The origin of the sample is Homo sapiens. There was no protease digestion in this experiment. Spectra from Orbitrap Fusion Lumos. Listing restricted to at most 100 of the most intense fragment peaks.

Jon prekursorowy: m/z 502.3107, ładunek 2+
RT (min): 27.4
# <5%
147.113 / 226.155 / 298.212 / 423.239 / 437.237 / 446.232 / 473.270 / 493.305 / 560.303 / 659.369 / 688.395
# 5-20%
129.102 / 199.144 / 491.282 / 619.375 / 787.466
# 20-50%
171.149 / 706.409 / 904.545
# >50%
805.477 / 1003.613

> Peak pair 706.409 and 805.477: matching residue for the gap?
Subtraction gives 99.068, which matches the residue mass of valine (V) (99.068).

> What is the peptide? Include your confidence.
VVVSKSGSLK
Confidence in the match: confident
Other contenders: -

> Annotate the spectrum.
mz,ion
129.102,y1-H2O+
147.113,y1+
171.149,a2+
199.144,b2+
298.212,b3+
473.270,y5-H2O+
491.282,y5+
493.305,precursor-H2O++
619.375,y6+
688.395,y7-H2O+
706.409,y7+
787.466,y8-H2O+
805.477,y8+
904.545,y9+
1003.613,precursor+

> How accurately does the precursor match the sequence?
The m/z calculates to 502.3109, so the error is -0.5 ppm.

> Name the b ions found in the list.
b2 and b3.

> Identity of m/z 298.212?
The peak at m/z 298.212 is b3+: the first 3 residues (VVV), charge 1+.

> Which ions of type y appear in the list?
y1, y5, y6, y7, y8 and y9.